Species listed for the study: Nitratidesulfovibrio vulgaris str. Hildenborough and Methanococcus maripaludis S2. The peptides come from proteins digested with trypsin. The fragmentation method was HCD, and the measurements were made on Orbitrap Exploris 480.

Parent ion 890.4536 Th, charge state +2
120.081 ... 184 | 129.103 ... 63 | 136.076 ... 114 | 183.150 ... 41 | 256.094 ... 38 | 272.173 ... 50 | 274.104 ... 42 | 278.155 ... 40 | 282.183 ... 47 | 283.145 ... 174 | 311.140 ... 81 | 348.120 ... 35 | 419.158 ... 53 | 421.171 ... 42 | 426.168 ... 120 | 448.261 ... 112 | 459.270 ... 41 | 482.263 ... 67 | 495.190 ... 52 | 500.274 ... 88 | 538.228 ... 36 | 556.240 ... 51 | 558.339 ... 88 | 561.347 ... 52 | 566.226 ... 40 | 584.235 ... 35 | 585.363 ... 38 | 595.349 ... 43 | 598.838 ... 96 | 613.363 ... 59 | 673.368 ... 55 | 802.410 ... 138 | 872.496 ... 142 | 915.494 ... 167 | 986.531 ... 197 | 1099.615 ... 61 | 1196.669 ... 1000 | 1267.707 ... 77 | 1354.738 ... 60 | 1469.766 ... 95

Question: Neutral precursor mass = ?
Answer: In daltons, 1778.893, from (m/z − 1.00728) × 2.

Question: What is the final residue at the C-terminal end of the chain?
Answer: R = arginine.

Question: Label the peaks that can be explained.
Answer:
120.081: immonium F
136.076: immonium Y
256.094: internal DSA-H2O
274.104: internal DSA
282.183: internal APL
283.145: a2
311.140: b2
426.168: b3
459.270: y4
495.190: b4-H2O
556.240: a5
558.339: y5
566.226: b5-H2O
584.235: b5
598.838: y11^2
673.368: y6
802.410: y7
915.494: y8
986.531: y9
1099.615: y10
1196.669: y11
1267.707: y12
1354.738: y13
1469.766: y14

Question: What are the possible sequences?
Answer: FYDSAPLAIEDVLNGR, 99%

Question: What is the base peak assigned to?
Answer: You are looking at y11 at m/z 1196.669, which corresponds to the last 11 residues (PLAIEDVLNGR), charge 1+.